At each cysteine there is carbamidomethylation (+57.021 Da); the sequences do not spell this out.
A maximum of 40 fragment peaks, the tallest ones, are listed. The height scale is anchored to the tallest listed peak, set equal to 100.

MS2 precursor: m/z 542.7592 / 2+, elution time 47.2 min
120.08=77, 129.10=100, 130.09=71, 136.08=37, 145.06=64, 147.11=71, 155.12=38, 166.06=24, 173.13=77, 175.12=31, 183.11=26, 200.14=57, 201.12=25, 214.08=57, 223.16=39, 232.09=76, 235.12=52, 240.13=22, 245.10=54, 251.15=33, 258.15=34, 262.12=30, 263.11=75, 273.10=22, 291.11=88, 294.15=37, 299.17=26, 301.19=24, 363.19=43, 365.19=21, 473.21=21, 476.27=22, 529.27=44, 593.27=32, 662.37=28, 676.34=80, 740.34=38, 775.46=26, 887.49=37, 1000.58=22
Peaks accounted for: y1 +K (147.11), y2 +M(+15.99) (294.15), y3 +A (365.19), y5 +NN (593.27), y6 +F (740.34), b2 +SG (145.06), b3 +S (232.09), y1-H2O (129.10), y1-NH3 (130.09), y3-CH4SO (301.19), y5-CH4SO (529.27), y6-CH4SO (676.34), b3-H2O (214.08), int(GSL-H2O) (240.13), int(GSL) (258.15), imm F (120.08)
First choice: SGSLFNNAM(+15.99)K (very high, 99%)
PTMs: oxidation on M9 | Molecular formula: C45H73N13O16S | Calculated monoisotopic mass: 1083.5019 Da | Share of listed intensity explained: 48% | Bonds covered: 7 of 9 | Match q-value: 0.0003

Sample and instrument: Proteins were proteolysed with trypsin. For these measurements the instrument was Q Exactive and fragmentation was done by HCD.